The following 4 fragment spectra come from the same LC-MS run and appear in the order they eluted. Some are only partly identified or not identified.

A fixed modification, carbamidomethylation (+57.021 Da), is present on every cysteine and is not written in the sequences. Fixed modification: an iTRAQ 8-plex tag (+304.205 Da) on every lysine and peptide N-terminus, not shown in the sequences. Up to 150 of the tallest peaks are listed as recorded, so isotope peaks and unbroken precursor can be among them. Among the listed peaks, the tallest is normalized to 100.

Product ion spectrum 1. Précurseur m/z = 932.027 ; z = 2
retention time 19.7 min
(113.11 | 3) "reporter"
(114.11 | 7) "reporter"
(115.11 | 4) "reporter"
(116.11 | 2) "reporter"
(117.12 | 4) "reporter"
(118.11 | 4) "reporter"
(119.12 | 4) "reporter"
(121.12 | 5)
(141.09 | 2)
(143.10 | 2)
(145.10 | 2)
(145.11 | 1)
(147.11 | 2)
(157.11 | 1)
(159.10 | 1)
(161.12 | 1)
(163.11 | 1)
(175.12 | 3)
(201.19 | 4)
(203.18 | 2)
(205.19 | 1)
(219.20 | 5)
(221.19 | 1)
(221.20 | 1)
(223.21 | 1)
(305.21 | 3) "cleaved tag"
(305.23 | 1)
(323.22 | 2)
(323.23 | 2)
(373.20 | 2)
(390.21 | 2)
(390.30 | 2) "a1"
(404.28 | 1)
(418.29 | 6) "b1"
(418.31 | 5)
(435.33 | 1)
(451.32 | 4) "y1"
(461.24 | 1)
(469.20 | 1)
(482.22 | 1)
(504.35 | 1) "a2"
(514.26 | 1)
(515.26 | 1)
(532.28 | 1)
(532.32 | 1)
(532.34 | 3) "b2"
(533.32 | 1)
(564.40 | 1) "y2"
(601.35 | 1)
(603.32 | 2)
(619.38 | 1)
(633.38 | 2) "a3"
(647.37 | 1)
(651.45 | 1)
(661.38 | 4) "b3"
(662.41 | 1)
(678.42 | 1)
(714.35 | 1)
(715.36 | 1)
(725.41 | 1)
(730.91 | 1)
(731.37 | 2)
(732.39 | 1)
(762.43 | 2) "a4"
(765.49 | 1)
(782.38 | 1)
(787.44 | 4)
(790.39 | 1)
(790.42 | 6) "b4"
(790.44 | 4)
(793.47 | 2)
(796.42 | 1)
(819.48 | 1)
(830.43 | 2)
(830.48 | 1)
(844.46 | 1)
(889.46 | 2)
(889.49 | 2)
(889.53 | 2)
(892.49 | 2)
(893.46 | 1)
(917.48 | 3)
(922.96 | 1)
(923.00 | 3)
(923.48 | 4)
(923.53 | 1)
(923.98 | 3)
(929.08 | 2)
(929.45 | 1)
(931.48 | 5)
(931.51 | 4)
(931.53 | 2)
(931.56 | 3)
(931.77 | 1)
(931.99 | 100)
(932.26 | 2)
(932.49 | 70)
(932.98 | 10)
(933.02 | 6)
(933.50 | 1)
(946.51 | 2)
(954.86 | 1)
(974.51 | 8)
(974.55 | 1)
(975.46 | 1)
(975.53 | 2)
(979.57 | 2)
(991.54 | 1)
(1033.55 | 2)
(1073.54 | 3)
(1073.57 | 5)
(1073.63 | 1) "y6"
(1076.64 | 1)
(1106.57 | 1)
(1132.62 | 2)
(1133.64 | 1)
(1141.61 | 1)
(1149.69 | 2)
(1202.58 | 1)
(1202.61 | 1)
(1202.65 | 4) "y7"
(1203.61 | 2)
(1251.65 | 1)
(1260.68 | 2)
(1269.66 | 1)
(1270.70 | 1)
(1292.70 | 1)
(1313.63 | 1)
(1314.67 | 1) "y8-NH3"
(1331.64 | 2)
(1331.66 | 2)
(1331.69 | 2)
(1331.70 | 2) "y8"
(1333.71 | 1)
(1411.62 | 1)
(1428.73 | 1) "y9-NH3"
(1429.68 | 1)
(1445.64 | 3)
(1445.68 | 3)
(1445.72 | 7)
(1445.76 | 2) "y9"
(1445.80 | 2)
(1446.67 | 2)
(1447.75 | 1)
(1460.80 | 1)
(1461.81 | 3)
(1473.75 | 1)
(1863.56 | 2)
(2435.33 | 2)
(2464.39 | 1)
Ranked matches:
1) LNEEFFSQLK - 0.60
2) another sequence or form - 0.40

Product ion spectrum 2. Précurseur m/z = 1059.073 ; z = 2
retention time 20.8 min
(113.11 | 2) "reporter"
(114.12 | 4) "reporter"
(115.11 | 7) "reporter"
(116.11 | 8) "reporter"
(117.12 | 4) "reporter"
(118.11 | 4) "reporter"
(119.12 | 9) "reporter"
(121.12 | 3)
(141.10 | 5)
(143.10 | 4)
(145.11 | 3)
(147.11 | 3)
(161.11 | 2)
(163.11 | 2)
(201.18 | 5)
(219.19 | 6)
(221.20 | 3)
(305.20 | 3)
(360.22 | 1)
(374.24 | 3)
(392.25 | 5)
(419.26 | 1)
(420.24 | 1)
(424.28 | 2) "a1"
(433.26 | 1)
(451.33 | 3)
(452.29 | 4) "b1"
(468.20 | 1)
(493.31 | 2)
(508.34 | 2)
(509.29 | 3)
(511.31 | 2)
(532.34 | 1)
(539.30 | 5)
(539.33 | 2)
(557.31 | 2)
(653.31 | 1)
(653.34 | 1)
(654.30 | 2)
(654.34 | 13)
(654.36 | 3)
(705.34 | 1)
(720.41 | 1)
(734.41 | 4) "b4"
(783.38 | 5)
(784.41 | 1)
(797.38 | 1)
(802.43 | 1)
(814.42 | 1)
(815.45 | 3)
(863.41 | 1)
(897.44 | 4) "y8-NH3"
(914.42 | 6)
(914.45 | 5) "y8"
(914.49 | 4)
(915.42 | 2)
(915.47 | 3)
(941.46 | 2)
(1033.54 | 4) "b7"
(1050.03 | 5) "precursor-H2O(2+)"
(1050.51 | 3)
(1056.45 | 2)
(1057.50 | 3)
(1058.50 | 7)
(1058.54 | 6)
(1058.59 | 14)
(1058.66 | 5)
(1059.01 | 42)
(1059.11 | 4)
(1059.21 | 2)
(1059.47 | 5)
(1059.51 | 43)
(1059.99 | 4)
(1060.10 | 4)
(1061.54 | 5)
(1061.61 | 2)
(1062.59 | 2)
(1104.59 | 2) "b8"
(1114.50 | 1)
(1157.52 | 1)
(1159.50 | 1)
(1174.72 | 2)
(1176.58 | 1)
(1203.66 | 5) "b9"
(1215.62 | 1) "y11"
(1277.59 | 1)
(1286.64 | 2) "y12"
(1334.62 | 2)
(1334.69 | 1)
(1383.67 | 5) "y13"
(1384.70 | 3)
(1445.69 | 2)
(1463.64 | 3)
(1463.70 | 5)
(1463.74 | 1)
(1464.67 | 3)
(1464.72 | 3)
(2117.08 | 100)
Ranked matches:
1) FGPQPAMAVPPAQQMSR - 0.90
Molecular formula: C86[13C]7H149N26[15N]O25S2 | Backbone bonds with an ion: 7 of 16 | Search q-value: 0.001

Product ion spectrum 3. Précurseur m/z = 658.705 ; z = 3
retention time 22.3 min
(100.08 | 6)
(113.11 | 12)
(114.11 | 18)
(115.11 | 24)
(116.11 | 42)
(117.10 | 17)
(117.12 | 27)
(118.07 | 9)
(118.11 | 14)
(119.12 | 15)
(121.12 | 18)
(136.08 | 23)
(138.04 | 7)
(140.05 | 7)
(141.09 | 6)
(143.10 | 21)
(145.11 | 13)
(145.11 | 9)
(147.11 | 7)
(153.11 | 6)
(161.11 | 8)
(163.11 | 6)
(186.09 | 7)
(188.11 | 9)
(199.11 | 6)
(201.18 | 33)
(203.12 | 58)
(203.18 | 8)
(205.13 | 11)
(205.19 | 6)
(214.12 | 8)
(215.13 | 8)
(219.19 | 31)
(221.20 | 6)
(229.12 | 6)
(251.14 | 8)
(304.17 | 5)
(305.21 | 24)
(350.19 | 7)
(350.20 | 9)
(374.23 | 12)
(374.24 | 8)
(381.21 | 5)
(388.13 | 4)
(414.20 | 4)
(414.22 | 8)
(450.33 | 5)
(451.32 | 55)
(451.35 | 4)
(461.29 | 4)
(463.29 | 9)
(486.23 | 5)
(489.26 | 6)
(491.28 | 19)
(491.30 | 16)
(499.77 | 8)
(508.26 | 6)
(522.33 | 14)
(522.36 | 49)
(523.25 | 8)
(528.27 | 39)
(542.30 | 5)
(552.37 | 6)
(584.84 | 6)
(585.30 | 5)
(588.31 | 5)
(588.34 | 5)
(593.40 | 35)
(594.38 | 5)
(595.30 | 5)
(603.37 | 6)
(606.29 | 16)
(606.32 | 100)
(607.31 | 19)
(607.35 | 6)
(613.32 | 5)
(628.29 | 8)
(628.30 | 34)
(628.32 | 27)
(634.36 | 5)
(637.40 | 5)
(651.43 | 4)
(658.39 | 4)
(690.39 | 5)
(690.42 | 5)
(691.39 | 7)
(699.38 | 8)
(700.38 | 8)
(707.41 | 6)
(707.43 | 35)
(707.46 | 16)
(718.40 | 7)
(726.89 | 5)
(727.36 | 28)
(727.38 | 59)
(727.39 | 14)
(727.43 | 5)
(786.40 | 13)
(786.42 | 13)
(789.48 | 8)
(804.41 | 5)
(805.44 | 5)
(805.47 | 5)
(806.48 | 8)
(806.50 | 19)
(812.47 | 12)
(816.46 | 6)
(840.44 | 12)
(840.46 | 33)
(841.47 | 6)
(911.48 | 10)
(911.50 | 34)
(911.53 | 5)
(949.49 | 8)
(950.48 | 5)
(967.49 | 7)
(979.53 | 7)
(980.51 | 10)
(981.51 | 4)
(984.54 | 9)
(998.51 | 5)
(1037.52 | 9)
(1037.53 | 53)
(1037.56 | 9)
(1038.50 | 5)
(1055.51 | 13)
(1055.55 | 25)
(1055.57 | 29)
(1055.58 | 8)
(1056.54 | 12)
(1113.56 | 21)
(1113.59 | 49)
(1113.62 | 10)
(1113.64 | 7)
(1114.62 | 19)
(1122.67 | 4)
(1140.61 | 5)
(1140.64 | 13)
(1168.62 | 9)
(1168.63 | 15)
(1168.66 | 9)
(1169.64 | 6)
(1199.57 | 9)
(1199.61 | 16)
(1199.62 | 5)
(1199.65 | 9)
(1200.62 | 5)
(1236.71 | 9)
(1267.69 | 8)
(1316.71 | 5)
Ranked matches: no reliable match

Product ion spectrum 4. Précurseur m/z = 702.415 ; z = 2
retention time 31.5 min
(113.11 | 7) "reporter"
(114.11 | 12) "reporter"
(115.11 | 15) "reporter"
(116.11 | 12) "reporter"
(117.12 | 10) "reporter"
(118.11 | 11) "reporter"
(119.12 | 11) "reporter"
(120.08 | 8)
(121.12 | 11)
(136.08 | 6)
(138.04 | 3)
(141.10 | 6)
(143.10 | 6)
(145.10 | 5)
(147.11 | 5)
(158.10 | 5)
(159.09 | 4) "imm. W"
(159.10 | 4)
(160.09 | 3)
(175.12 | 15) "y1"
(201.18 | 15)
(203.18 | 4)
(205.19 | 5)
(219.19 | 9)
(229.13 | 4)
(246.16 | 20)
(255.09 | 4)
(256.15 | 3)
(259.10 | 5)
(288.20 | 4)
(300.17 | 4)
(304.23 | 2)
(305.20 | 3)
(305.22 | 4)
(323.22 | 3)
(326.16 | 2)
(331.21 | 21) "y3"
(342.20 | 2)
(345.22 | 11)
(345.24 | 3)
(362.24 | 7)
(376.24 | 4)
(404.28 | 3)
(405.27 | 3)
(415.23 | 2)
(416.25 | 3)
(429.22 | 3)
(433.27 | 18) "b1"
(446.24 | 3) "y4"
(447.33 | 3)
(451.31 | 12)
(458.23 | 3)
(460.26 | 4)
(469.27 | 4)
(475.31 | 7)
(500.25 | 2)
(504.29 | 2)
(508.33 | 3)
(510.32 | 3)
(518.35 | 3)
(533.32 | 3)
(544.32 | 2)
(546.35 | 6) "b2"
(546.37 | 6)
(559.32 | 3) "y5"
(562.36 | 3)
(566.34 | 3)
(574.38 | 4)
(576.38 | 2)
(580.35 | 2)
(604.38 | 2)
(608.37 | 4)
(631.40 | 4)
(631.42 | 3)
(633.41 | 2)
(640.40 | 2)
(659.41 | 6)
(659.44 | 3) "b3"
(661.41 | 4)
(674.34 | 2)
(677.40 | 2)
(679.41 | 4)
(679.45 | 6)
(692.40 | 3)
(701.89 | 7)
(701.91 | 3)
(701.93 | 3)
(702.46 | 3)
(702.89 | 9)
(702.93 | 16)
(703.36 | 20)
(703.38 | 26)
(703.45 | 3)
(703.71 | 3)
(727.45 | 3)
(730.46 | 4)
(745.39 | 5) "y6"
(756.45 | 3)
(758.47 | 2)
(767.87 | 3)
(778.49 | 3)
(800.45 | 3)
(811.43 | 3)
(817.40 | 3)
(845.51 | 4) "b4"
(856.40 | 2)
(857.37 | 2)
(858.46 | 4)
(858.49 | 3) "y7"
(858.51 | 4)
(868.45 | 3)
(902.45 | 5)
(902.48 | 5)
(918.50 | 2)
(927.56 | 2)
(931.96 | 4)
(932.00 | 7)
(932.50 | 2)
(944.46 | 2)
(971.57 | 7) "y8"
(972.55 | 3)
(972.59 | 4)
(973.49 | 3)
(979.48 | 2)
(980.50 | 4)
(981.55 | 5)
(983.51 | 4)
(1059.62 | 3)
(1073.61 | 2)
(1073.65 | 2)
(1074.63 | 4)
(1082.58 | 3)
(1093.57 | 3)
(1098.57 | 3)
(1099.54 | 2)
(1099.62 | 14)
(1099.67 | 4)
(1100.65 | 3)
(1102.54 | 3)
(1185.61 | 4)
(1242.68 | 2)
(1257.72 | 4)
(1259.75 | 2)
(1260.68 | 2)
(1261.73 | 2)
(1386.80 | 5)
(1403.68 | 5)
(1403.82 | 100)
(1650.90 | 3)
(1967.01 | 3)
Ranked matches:
1) QILWIDGVR - 0.90
Molecular formula: C58[13C]7H106N17[15N]O16 | Backbone bonds with an ion: 7 of 8 | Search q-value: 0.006
Another precursor seems to contribute: GIVGVFETQMQRPDAR, 3+, precursor 703.37. Ions: y2 (246.16), y4 (458.23), b3 (574.38), y9 (1102.54), b12 (1650.90)

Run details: Species of origin: Arachis hypogaea. Proteomic identification and quantitation of peanut shells under different treatment conditions. Samples were iTRAQ-labelled, pooled into two multiplexed sets, and each set was separated into high-pH reversed-phase fractions analysed by LC-MS/MS. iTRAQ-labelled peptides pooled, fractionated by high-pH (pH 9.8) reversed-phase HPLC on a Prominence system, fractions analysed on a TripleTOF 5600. The enzyme used for digestion was trypsin. For these measurements the instrument was TripleTOF 5600.